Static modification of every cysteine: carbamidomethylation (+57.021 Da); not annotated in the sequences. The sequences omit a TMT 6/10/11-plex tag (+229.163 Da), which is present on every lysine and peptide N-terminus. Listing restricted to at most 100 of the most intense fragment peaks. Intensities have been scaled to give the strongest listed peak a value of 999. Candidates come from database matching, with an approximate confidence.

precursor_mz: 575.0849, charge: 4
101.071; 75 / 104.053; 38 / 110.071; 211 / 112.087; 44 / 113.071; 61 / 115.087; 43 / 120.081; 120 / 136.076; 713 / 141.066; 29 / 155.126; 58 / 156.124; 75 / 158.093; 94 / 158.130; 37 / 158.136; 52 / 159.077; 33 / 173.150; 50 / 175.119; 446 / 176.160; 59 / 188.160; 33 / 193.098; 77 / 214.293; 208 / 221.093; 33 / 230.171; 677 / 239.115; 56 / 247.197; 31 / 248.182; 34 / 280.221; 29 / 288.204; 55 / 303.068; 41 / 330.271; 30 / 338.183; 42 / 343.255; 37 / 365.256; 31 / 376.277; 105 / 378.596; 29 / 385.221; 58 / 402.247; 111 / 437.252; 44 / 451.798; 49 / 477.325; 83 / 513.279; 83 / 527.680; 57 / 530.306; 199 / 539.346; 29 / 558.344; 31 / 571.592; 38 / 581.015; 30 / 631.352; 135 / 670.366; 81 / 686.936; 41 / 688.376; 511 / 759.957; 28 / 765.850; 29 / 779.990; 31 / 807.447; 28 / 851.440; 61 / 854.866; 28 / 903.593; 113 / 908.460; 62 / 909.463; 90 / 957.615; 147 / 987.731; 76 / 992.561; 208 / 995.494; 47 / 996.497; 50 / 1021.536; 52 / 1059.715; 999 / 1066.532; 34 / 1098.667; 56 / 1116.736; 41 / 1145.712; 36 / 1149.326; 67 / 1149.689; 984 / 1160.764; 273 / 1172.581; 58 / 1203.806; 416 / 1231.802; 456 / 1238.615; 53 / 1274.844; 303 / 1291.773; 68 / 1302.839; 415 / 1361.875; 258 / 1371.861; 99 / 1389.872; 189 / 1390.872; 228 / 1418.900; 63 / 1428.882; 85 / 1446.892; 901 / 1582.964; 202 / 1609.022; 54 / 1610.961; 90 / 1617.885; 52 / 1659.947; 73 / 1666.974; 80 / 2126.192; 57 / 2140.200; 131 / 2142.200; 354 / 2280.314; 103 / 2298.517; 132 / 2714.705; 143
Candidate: KKDTAASGYGTQNIR
Posterior probability: 0.99
Alternatives: -
Calculated mass: 2296.3108 Da
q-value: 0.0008
From protein: Nitric oxide synthase-interacting protein (NOSIP, Q9Y314)
Position in protein: 20-34
Species: Homo sapiens
Precursor neutral mass: 2296.310 Da
Residues the ladder does not order: K1-D3
What each peak is: 1059.715: b3, 1446.892: b8, 136.076: Imm-Y, 230.171: tag ion, 688.376: y6, 1231.802: b5, 175.119: y1, 1203.806: a5, 1302.839: b6, 1274.844: a6, 1160.764: b4, 1361.875: a7, 1390.872: b7 iso1, 530.306: y4, 1389.872: b7, 631.352: y5, 402.247: y3, 1371.861: b7-H2O, 158.093: y1-NH3, 1428.882: b8-H2O, 513.279: y4-NH3, 670.366: y6-H2O, 1666.974: b10, 193.098: internal GY-CO, 101.071: Imm-Q, 1418.900: a8, 908.460: y8, 851.440: y7, 385.221: y3-NH3, 288.204: y2, 1238.615: y12, 996.497: y9 iso1, 995.494: y9, 112.087: Imm-R-NH3, 1066.532: y10, 221.093: internal GY, 159.077: internal AS, 141.066: internal AS-H2O

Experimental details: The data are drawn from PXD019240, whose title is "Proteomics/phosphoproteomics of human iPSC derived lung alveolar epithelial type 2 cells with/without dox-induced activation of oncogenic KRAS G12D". The biological source of the sample is Homo sapiens. The sample: strain: iPSC line with NKX2-1 GFP and SFTPC tdTomato reporters; material: iPSC-derived alveolar epithelial type 2 cells; genotype: doxycycline-inducible KRAS G12D in AAVS1; extract: whole proteome; tmt mix: doxycycline vs vehicle. The sample was digested using trypsin. Note that the instrument was Q Exactive HF-X. Peaks come from MaxQuant's processed lists, in which most multiply charged fragments are given as 1+.